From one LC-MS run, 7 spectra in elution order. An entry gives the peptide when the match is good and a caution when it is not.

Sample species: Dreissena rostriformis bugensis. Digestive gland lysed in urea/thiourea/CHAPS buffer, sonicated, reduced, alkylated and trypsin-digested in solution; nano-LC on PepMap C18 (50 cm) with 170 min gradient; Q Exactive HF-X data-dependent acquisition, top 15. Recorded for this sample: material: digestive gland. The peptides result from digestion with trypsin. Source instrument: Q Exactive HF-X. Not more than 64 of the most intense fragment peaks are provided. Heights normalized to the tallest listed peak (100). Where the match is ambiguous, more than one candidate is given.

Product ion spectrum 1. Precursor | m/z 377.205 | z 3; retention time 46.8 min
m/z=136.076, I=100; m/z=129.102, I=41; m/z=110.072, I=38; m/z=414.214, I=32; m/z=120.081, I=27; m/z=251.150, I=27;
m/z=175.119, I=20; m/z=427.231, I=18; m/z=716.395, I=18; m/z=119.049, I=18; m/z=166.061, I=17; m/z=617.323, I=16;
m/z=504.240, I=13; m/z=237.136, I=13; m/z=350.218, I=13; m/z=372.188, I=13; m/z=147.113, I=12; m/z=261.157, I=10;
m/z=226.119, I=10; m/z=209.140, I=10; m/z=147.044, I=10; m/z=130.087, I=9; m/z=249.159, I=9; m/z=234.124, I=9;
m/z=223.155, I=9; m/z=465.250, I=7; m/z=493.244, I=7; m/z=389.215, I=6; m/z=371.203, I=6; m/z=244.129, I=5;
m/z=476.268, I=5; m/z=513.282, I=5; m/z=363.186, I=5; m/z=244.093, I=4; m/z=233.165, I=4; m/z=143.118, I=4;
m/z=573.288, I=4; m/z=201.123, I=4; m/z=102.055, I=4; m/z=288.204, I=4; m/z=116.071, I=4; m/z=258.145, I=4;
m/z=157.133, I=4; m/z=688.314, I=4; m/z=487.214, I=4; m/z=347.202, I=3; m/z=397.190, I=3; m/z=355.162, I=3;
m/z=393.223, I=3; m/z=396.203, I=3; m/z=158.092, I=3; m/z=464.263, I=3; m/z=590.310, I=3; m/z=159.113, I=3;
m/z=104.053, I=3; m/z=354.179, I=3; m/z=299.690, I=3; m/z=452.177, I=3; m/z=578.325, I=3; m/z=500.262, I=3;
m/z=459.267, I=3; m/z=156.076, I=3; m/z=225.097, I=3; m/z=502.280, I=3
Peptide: YIHVLDQNK (near certain)
Formula: C51H80N14O15
Monoisotopic mass: 1128.5928 Da
Bonds covered: 7 of 8
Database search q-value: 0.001
What each peak is:
m/z=136.076, I=100 immonium Y; m/z=129.102, I=41 y1-H2O; m/z=110.072, I=38 immonium H; m/z=414.214, I=32 b3; m/z=120.081, I=27 n/a; m/z=251.150, I=27 int(IH);
m/z=175.119, I=20 n/a; m/z=427.231, I=18 y7++; m/z=716.395, I=18 y6; m/z=119.049, I=18 n/a; m/z=166.061, I=17 n/a; m/z=617.323, I=16 y5;
m/z=504.240, I=13 y4; m/z=237.136, I=13 int(HV); m/z=350.218, I=13 int(IHV); m/z=372.188, I=13 y3-NH3; m/z=147.113, I=12 y1; m/z=261.157, I=10 y2;
m/z=226.119, I=10 n/a; m/z=209.140, I=10 int(HV-CO); m/z=147.044, I=10 n/a; m/z=130.087, I=9 y1-NH3; m/z=249.159, I=9 a2; m/z=234.124, I=9 n/a;
m/z=223.155, I=9 int(IH-CO); m/z=465.250, I=7 n/a; m/z=493.244, I=7 n/a; m/z=389.215, I=6 y3; m/z=371.203, I=6 b6++; m/z=244.129, I=5 y2-NH3;
m/z=476.268, I=5 n/a; m/z=513.282, I=5 b4; m/z=363.186, I=5 n/a; m/z=244.093, I=4 int(DQ); m/z=233.165, I=4 n/a; m/z=143.118, I=4 n/a;
m/z=573.288, I=4 n/a; m/z=201.123, I=4 n/a; m/z=102.055, I=4 n/a; m/z=288.204, I=4 n/a; m/z=116.071, I=4 n/a; m/z=258.145, I=4 n/a;
m/z=157.133, I=4 n/a; m/z=688.314, I=4 n/a; m/z=487.214, I=4 y4-NH3; m/z=347.202, I=3 n/a; m/z=397.190, I=3 n/a; m/z=355.162, I=3 n/a;
m/z=393.223, I=3 n/a; m/z=396.203, I=3 b3-H2O; m/z=158.092, I=3 n/a; m/z=464.263, I=3 n/a; m/z=590.310, I=3 n/a; m/z=159.113, I=3 n/a;
m/z=104.053, I=3 n/a; m/z=354.179, I=3 n/a; m/z=299.690, I=3 n/a; m/z=452.177, I=3 n/a; m/z=578.325, I=3 n/a; m/z=500.262, I=3 n/a;
m/z=459.267, I=3 n/a; m/z=156.076, I=3 n/a; m/z=225.097, I=3 n/a; m/z=502.280, I=3 n/a

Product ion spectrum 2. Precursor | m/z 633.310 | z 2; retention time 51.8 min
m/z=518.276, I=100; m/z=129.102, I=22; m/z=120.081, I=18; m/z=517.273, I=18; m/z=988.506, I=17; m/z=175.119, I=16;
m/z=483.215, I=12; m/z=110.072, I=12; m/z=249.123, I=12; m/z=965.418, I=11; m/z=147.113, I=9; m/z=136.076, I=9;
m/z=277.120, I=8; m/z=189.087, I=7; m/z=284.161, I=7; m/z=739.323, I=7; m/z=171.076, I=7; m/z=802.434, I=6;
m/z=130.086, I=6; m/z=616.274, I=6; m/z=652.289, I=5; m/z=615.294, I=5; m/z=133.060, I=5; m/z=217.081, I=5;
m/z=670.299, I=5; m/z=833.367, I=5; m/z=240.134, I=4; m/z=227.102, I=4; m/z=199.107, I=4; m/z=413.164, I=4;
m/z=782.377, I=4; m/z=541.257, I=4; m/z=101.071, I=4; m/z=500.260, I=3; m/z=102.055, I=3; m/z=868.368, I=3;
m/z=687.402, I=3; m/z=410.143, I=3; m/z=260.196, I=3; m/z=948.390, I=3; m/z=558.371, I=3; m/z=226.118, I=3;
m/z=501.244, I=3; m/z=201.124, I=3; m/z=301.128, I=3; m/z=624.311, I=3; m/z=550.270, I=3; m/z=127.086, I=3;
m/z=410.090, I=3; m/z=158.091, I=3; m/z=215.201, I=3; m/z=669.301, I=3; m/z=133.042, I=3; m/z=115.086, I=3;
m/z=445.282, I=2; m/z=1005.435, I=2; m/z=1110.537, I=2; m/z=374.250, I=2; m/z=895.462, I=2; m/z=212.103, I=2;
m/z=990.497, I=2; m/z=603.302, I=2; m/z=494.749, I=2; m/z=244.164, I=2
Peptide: FEGEDELAAKR isolated at M+1 (near certain)
Formula: C54H85N15O20
Monoisotopic mass: 1263.6095 Da
Bonds covered: 7 of 10
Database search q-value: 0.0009
What each peak is:
m/z=518.276, I=100 n/a; m/z=129.102, I=22 n/a; m/z=120.081, I=18 immonium F; m/z=517.273, I=18 n/a; m/z=988.506, I=17 y9; m/z=175.119, I=16 y1;
m/z=483.215, I=12 n/a; m/z=110.072, I=12 n/a; m/z=249.123, I=12 a2; m/z=965.418, I=11 n/a; m/z=147.113, I=9 n/a; m/z=136.076, I=9 n/a;
m/z=277.120, I=8 b2; m/z=189.087, I=7 n/a; m/z=284.161, I=7 n/a; m/z=739.323, I=7 n/a; m/z=171.076, I=7 n/a; m/z=802.434, I=6 y7;
m/z=130.086, I=6 n/a; m/z=616.274, I=6 n/a; m/z=652.289, I=5 n/a; m/z=615.294, I=5 n/a; m/z=133.060, I=5 n/a; m/z=217.081, I=5 n/a;
m/z=670.299, I=5 n/a; m/z=833.367, I=5 n/a; m/z=240.134, I=4 n/a; m/z=227.102, I=4 n/a; m/z=199.107, I=4 n/a; m/z=413.164, I=4 n/a;
m/z=782.377, I=4 n/a; m/z=541.257, I=4 n/a; m/z=101.071, I=4 n/a; m/z=500.260, I=3 n/a; m/z=102.055, I=3 immonium E; m/z=868.368, I=3 n/a;
m/z=687.402, I=3 y6; m/z=410.143, I=3 n/a; m/z=260.196, I=3 n/a; m/z=948.390, I=3 n/a; m/z=558.371, I=3 y5; m/z=226.118, I=3 n/a;
m/z=501.244, I=3 n/a; m/z=201.124, I=3 n/a; m/z=301.128, I=3 n/a; m/z=624.311, I=3 precursor-NH3++; m/z=550.270, I=3 y10-H2O++; m/z=127.086, I=3 n/a;
m/z=410.090, I=3 n/a; m/z=158.091, I=3 y1-NH3; m/z=215.201, I=3 n/a; m/z=669.301, I=3 n/a; m/z=133.042, I=3 n/a; m/z=115.086, I=3 n/a;
m/z=445.282, I=2 y4; m/z=1005.435, I=2 n/a; m/z=1110.537, I=2 n/a; m/z=374.250, I=2 y3; m/z=895.462, I=2 n/a; m/z=212.103, I=2 n/a;
m/z=990.497, I=2 n/a; m/z=603.302, I=2 n/a; m/z=494.749, I=2 y9++; m/z=244.164, I=2 n/a

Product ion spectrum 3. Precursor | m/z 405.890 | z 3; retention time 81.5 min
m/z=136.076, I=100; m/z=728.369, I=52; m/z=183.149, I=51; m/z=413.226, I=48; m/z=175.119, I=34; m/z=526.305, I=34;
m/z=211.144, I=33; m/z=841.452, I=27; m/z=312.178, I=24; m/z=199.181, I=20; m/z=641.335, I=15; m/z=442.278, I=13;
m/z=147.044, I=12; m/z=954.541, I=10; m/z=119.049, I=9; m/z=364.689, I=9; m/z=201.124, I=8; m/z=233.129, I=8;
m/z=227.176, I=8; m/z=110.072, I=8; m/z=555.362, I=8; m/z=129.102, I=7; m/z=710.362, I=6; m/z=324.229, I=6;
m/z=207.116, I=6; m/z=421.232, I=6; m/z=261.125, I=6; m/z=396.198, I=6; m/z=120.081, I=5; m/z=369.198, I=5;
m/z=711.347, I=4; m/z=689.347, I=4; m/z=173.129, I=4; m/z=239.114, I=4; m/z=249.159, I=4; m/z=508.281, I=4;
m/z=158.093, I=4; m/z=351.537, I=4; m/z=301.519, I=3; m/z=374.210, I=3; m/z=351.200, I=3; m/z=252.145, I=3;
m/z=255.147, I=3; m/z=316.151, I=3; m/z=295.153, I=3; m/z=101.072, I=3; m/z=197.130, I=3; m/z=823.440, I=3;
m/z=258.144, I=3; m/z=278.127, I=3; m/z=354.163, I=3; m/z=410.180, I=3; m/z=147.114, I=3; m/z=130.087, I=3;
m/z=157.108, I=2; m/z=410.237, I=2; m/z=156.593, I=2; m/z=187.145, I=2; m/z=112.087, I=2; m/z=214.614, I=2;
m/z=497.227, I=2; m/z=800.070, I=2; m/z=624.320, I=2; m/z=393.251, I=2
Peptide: YPLLSDITHR isolated at M+1 (near certain)
Formula: C55H87N15O16
Monoisotopic mass: 1213.6455 Da
Bonds covered: 9 of 9
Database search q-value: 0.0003
What each peak is:
m/z=136.076, I=100 immonium Y; m/z=728.369, I=52 y6; m/z=183.149, I=51 int(PL-CO); m/z=413.226, I=48 y3; m/z=175.119, I=34 y1; m/z=526.305, I=34 y4;
m/z=211.144, I=33 int(PL); m/z=841.452, I=27 y7; m/z=312.178, I=24 y2; m/z=199.181, I=20 int(LL-CO); m/z=641.335, I=15 y5; m/z=442.278, I=13 n/a;
m/z=147.044, I=12 n/a; m/z=954.541, I=10 y8; m/z=119.049, I=9 n/a; m/z=364.689, I=9 y6++; m/z=201.124, I=8 int(LS); m/z=233.129, I=8 a2;
m/z=227.176, I=8 int(LL); m/z=110.072, I=8 immonium H; m/z=555.362, I=8 n/a; m/z=129.102, I=7 n/a; m/z=710.362, I=6 y6-H2O; m/z=324.229, I=6 int(PLL);
m/z=207.116, I=6 y3++; m/z=421.232, I=6 y7++; m/z=261.125, I=6 b2; m/z=396.198, I=6 y3-NH3; m/z=120.081, I=5 n/a; m/z=369.198, I=5 n/a;
m/z=711.347, I=4 y6-NH3; m/z=689.347, I=4 b6; m/z=173.129, I=4 int(LS-CO); m/z=239.114, I=4 int(TH); m/z=249.159, I=4 n/a; m/z=508.281, I=4 n/a;
m/z=158.093, I=4 y1-NH3; m/z=351.537, I=4 y9+++ M+1; m/z=301.519, I=3 n/a; m/z=374.210, I=3 b3; m/z=351.200, I=3 y9+++; m/z=252.145, I=3 n/a;
m/z=255.147, I=3 y4-NH3++; m/z=316.151, I=3 int(LSD); m/z=295.153, I=3 y2-NH3; m/z=101.072, I=3 n/a; m/z=197.130, I=3 n/a; m/z=823.440, I=3 y7-H2O;
m/z=258.144, I=3 n/a; m/z=278.127, I=3 n/a; m/z=354.163, I=3 n/a; m/z=410.180, I=3 n/a; m/z=147.114, I=3 n/a; m/z=130.087, I=3 n/a;
m/z=157.108, I=2 y1-H2O; m/z=410.237, I=2 n/a; m/z=156.593, I=2 y2++; m/z=187.145, I=2 n/a; m/z=112.087, I=2 immonium R-NH3; m/z=214.614, I=2 n/a;
m/z=497.227, I=2 n/a; m/z=800.070, I=2 n/a; m/z=624.320, I=2 y5-NH3; m/z=393.251, I=2 n/a

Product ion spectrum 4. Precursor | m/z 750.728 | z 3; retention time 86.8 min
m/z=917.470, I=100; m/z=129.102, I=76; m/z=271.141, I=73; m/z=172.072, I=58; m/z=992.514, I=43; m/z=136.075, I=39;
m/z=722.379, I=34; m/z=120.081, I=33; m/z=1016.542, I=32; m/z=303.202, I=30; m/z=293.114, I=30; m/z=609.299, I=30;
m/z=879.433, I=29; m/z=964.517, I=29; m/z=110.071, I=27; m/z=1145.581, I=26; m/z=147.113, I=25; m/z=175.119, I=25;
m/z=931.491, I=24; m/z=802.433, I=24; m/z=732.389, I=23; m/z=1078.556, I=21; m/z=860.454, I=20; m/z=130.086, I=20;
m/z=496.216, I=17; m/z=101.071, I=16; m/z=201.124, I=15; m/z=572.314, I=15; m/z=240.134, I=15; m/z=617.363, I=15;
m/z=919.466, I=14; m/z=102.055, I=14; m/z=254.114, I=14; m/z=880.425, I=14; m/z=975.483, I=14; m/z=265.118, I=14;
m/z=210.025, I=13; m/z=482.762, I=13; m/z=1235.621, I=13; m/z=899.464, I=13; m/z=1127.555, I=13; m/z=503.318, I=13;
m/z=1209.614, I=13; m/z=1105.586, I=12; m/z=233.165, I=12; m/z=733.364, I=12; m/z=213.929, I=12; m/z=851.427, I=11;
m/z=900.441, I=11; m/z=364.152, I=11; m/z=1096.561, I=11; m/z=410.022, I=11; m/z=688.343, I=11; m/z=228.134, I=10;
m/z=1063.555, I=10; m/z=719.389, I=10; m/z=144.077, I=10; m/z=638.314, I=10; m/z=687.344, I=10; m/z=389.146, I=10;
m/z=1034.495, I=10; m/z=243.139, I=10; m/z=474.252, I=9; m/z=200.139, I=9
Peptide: NGVLTEHQLIEVN[+0.9840]GQNTVGVK (near certain)
Formula: C96H160N28O34
Monoisotopic mass: 2249.1652 Da
Bonds covered: 12 of 20
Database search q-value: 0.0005
What each peak is:
m/z=917.470, I=100 y9; m/z=129.102, I=76 y1-H2O; m/z=271.141, I=73 b3; m/z=172.072, I=58 b2; m/z=992.514, I=43 b9; m/z=136.075, I=39 n/a;
m/z=722.379, I=34 n/a; m/z=120.081, I=33 n/a; m/z=1016.542, I=32 y10; m/z=303.202, I=30 y3; m/z=293.114, I=30 n/a; m/z=609.299, I=30 n/a;
m/z=879.433, I=29 b8; m/z=964.517, I=29 a9; m/z=110.071, I=27 immonium H; m/z=1145.581, I=26 y11; m/z=147.113, I=25 y1; m/z=175.119, I=25 n/a;
m/z=931.491, I=24 n/a; m/z=802.433, I=24 y8; m/z=732.389, I=23 n/a; m/z=1078.556, I=21 n/a; m/z=860.454, I=20 n/a; m/z=130.086, I=20 y1-NH3;
m/z=496.216, I=17 int(TEHQ); m/z=101.071, I=16 immonium Q; m/z=201.124, I=15 int(TV); m/z=572.314, I=15 n/a; m/z=240.134, I=15 n/a; m/z=617.363, I=15 y6;
m/z=919.466, I=14 n/a; m/z=102.055, I=14 immonium E; m/z=254.114, I=14 b3-NH3; m/z=880.425, I=14 n/a; m/z=975.483, I=14 b9-NH3; m/z=265.118, I=14 n/a;
m/z=210.025, I=13 n/a; m/z=482.762, I=13 n/a; m/z=1235.621, I=13 n/a; m/z=899.464, I=13 y9-H2O; m/z=1127.555, I=13 n/a; m/z=503.318, I=13 y5;
m/z=1209.614, I=13 n/a; m/z=1105.586, I=12 n/a; m/z=233.165, I=12 n/a; m/z=733.364, I=12 b7-H2O; m/z=213.929, I=12 n/a; m/z=851.427, I=11 n/a;
m/z=900.441, I=11 y9-NH3; m/z=364.152, I=11 n/a; m/z=1096.561, I=11 n/a; m/z=410.022, I=11 n/a; m/z=688.343, I=11 n/a; m/z=228.134, I=10 n/a;
m/z=1063.555, I=10 n/a; m/z=719.389, I=10 n/a; m/z=144.077, I=10 a2; m/z=638.314, I=10 n/a; m/z=687.344, I=10 n/a; m/z=389.146, I=10 n/a;
m/z=1034.495, I=10 n/a; m/z=243.139, I=10 n/a; m/z=474.252, I=9 n/a; m/z=200.139, I=9 n/a

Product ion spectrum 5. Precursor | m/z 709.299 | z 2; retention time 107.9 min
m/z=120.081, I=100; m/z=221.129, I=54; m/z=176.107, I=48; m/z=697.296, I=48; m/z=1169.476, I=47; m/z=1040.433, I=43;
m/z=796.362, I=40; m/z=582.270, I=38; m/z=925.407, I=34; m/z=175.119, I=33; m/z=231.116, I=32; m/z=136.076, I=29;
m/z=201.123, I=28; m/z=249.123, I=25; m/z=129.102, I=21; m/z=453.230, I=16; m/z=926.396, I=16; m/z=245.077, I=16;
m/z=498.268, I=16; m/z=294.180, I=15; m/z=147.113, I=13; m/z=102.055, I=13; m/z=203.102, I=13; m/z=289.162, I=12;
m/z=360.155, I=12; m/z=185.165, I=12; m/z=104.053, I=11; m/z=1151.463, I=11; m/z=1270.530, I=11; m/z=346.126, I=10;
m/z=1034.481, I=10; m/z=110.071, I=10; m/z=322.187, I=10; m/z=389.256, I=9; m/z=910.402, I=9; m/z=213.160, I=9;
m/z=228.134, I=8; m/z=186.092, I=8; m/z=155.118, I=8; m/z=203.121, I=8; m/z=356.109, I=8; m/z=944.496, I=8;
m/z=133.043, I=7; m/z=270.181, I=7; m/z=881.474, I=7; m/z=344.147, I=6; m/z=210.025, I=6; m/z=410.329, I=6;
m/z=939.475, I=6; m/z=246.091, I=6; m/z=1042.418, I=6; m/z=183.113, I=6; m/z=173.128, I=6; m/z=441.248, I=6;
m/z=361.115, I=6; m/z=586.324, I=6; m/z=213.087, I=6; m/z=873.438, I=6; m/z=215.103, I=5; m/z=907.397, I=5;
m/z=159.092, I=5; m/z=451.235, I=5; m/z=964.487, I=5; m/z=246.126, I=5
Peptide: no confident match

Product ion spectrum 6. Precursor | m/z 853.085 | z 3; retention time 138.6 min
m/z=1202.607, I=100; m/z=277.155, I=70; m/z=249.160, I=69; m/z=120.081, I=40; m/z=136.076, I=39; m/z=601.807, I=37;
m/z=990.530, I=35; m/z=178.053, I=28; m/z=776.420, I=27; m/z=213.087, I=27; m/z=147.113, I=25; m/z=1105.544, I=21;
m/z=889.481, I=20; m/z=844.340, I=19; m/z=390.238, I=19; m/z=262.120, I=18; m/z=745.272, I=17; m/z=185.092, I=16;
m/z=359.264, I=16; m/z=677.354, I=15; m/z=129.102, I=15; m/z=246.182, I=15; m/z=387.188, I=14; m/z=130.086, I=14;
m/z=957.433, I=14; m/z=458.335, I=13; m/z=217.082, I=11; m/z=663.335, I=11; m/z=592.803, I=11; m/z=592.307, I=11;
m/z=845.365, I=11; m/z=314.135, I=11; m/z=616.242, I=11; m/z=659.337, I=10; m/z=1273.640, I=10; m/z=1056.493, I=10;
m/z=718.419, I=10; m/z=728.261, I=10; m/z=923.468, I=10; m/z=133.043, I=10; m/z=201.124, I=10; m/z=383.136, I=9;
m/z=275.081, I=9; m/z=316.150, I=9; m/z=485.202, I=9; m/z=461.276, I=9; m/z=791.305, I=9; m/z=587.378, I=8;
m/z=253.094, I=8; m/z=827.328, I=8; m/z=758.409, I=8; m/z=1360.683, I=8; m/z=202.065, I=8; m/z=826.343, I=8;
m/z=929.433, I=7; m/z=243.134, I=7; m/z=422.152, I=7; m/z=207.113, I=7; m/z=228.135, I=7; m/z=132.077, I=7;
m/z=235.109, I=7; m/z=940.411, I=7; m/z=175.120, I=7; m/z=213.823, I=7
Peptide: YLIASEVFNC[+57.0215]SAPDTGNMEVLVK (likely)
What each peak is:
m/z=1202.607, I=100 y11; m/z=277.155, I=70 b2; m/z=249.160, I=69 a2; m/z=120.081, I=40 immonium F; m/z=136.076, I=39 immonium Y; m/z=601.807, I=37 y11++;
m/z=990.530, I=35 y9; m/z=178.053, I=28 n/a; m/z=776.420, I=27 b7; m/z=213.087, I=27 int(PD); m/z=147.113, I=25 y1; m/z=1105.544, I=21 y10;
m/z=889.481, I=20 y8; m/z=844.340, I=19 n/a; m/z=390.238, I=19 b3; m/z=262.120, I=18 int(FN); m/z=745.272, I=17 n/a; m/z=185.092, I=16 int(PD-CO);
m/z=359.264, I=16 y3; m/z=677.354, I=15 b6; m/z=129.102, I=15 y1-H2O; m/z=246.182, I=15 y2; m/z=387.188, I=14 int(ASEV); m/z=130.086, I=14 y1-NH3;
m/z=957.433, I=14 n/a; m/z=458.335, I=13 y4; m/z=217.082, I=11 int(SE); m/z=663.335, I=11 n/a; m/z=592.803, I=11 y11-H2O++; m/z=592.307, I=11 n/a;
m/z=845.365, I=11 n/a; m/z=314.135, I=11 int(PDT); m/z=616.242, I=11 int(PDTGNM); m/z=659.337, I=10 b6-H2O; m/z=1273.640, I=10 y12; m/z=1056.493, I=10 n/a;
m/z=718.419, I=10 y6; m/z=728.261, I=10 n/a; m/z=923.468, I=10 n/a; m/z=133.043, I=10 immonium C(cam); m/z=201.124, I=10 n/a; m/z=383.136, I=9 n/a;
m/z=275.081, I=9 int(NC[+57.0215]); m/z=316.150, I=9 int(SEV); m/z=485.202, I=9 int(PDTGN); m/z=461.276, I=9 b4; m/z=791.305, I=9 n/a; m/z=587.378, I=8 y5;
m/z=253.094, I=8 n/a; m/z=827.328, I=8 n/a; m/z=758.409, I=8 b7-H2O; m/z=1360.683, I=8 y13; m/z=202.065, I=8 n/a; m/z=826.343, I=8 n/a;
m/z=929.433, I=7 n/a; m/z=243.134, I=7 n/a; m/z=422.152, I=7 int(FNC[+57.0215]); m/z=207.113, I=7 n/a; m/z=228.135, I=7 n/a; m/z=132.077, I=7 n/a;
m/z=235.109, I=7 n/a; m/z=940.411, I=7 n/a; m/z=175.120, I=7 n/a; m/z=213.823, I=7 n/a

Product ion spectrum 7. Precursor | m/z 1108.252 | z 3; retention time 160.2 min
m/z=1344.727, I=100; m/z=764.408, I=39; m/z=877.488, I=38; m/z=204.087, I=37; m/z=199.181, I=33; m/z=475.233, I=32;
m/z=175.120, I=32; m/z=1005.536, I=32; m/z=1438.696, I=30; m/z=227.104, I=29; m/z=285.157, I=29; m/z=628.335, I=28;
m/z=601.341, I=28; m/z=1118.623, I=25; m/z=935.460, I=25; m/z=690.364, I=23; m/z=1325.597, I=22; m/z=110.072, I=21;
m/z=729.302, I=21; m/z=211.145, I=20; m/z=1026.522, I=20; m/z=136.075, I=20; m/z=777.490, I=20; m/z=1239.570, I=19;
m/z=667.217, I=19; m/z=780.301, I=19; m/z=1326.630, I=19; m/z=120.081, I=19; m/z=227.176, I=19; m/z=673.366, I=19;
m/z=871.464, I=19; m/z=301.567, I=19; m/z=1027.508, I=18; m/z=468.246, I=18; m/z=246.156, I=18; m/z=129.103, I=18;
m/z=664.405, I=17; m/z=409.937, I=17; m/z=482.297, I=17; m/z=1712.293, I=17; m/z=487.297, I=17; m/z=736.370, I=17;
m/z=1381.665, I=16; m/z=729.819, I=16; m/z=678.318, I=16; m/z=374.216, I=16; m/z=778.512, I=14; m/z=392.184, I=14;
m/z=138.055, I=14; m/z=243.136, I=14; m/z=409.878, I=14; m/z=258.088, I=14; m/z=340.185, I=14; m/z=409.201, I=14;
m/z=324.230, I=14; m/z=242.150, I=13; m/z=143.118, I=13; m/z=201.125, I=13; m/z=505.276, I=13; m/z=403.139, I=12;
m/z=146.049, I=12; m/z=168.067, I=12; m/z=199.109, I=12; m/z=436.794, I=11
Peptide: LGTPLLSLPANGPIETGEDTPELQIYNLQAR isolated at M+2 (likely) or LGTPLLSLPAN[+0.9840]GPIETGEDTPELQIYNLQAR isolated at M+1 (long shot)
What each peak is (best match):
m/z=1344.727, I=100 y11; m/z=764.408, I=39 y6; m/z=877.488, I=38 y7; m/z=204.087, I=37 n/a; m/z=199.181, I=33 n/a; m/z=475.233, I=32 n/a;
m/z=175.120, I=32 y1; m/z=1005.536, I=32 y8; m/z=1438.696, I=30 n/a; m/z=227.104, I=29 n/a; m/z=285.157, I=29 n/a; m/z=628.335, I=28 n/a;
m/z=601.341, I=28 y5; m/z=1118.623, I=25 y9; m/z=935.460, I=25 n/a; m/z=690.364, I=23 n/a; m/z=1325.597, I=22 n/a; m/z=110.072, I=21 n/a;
m/z=729.302, I=21 n/a; m/z=211.145, I=20 n/a; m/z=1026.522, I=20 n/a; m/z=136.075, I=20 immonium Y; m/z=777.490, I=20 b8-H2O; m/z=1239.570, I=19 n/a;
m/z=667.217, I=19 n/a; m/z=780.301, I=19 n/a; m/z=1326.630, I=19 n/a; m/z=120.081, I=19 n/a; m/z=227.176, I=19 n/a; m/z=673.366, I=19 n/a;
m/z=871.464, I=19 n/a; m/z=301.567, I=19 n/a; m/z=1027.508, I=18 n/a; m/z=468.246, I=18 int(PELQ); m/z=246.156, I=18 y2; m/z=129.103, I=18 n/a;
m/z=664.405, I=17 b7-H2O; m/z=409.937, I=17 n/a; m/z=482.297, I=17 b5; m/z=1712.293, I=17 n/a; m/z=487.297, I=17 y4; m/z=736.370, I=17 n/a;
m/z=1381.665, I=16 n/a; m/z=729.819, I=16 n/a; m/z=678.318, I=16 n/a; m/z=374.216, I=16 y3; m/z=778.512, I=14 n/a; m/z=392.184, I=14 n/a;
m/z=138.055, I=14 n/a; m/z=243.136, I=14 n/a; m/z=409.878, I=14 n/a; m/z=258.088, I=14 n/a; m/z=340.185, I=14 int(PIE); m/z=409.201, I=14 n/a;
m/z=324.230, I=14 int(PLL); m/z=242.150, I=13 n/a; m/z=143.118, I=13 a2; m/z=201.125, I=13 n/a; m/z=505.276, I=13 n/a; m/z=403.139, I=12 n/a;
m/z=146.049, I=12 n/a; m/z=168.067, I=12 n/a; m/z=199.109, I=12 n/a; m/z=436.794, I=11 n/a